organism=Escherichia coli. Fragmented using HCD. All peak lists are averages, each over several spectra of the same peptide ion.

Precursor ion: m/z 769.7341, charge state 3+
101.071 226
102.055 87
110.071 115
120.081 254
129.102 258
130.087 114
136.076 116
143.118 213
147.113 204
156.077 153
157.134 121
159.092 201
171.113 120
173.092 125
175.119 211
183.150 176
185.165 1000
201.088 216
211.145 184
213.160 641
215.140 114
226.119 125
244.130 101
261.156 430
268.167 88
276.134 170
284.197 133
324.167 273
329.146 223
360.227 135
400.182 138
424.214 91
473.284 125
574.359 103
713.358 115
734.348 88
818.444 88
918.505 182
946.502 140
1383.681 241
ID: VLAEQALAQPTTDELMTLVNK plus a sodium ion in place of a proton (+21.982 Da), site not determined (prob. 90%)
Source protein: Phosphoenolpyruvate-protein phosphotransferase (ptsI, P08839) | Taxon: Escherichia coli
Ion assignments:
101.071 226 = imm(Q)
102.055 87 = imm(E)
110.071 115 = unknown
120.081 254 = unknown
129.102 258 = y1-H2O
130.087 114 = y1-NH3
136.076 116 = unknown
143.118 213 = unknown
147.113 204 = y1
156.077 153 = unknown
157.134 121 = unknown
159.092 201 = unknown
171.113 120 = unknown
173.092 125 = unknown
175.119 211 = unknown
183.150 176 = unknown
185.165 1000 = a2
201.088 216 = unknown
211.145 184 = unknown
213.160 641 = b2
215.140 114 = unknown
226.119 125 = unknown
244.130 101 = y2-NH3
261.156 430 = y2
268.167 88 = unknown
276.134 170 = unknown
284.197 133 = b3
324.167 273 = unknown
329.146 223 = unknown
360.227 135 = y3
400.182 138 = unknown
424.214 91 = unknown
473.284 125 = unknown
574.359 103 = y5
713.358 115 = unknown
734.348 88 = unknown
818.444 88 = b8
918.505 182 = a9
946.502 140 = b9
1383.681 241 = unknown